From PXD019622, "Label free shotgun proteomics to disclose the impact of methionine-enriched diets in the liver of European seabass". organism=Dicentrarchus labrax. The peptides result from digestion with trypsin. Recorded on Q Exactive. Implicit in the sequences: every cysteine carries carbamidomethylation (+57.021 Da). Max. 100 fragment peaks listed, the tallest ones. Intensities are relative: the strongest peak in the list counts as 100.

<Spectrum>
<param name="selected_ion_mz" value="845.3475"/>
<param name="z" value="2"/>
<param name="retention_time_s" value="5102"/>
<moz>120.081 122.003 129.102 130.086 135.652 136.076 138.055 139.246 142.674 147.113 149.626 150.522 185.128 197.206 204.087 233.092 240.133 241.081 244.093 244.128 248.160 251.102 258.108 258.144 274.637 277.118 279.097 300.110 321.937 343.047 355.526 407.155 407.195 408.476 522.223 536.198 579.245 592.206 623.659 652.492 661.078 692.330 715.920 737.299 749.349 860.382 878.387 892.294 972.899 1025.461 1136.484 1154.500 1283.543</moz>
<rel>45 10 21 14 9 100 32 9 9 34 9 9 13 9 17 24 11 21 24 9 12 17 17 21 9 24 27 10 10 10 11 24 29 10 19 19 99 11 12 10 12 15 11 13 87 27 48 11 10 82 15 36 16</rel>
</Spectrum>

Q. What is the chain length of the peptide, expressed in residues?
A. 14 residues.

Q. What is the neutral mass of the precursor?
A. Applying (m/z − 1.00728) × 2 yields 1688.680 Da.

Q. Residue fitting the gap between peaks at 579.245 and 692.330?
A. Peak-to-peak difference 113.085; matches leucine or isoleucine (L/I), residue mass 113.084.

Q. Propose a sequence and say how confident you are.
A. YDQEEFEGIGDMEK (high)

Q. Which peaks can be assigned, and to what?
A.
- imm F, 120.081
- y1-H2O, 129.102
- y1-NH3, 130.086
- imm Y, 136.076
- y1, 147.113
- int(DQ), 244.093
- a2, 251.102
- int(QE), 258.108
- y2-H2O, 258.144
- int(EF), 277.118
- b2, 279.097
- b3, 407.155
- y3, 407.195
- y4, 522.223
- b4, 536.198
- y5, 579.245
- y6, 692.330
- y7, 749.349
- y8-H2O, 860.382
- y8, 878.387
- y9, 1025.461
- y10-H2O, 1136.484
- y10, 1154.500
- y11, 1283.543

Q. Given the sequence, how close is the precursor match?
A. Calc. m/z 845.3511, error -4.2 ppm.

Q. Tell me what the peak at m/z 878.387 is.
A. Identity of m/z 878.387: y8 - the last 8 residues (EGIGDMEK), charge 1+.

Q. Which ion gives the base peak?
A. The peak at m/z 136.076 comes from imm Y, that is, the immonium ion of tyrosine.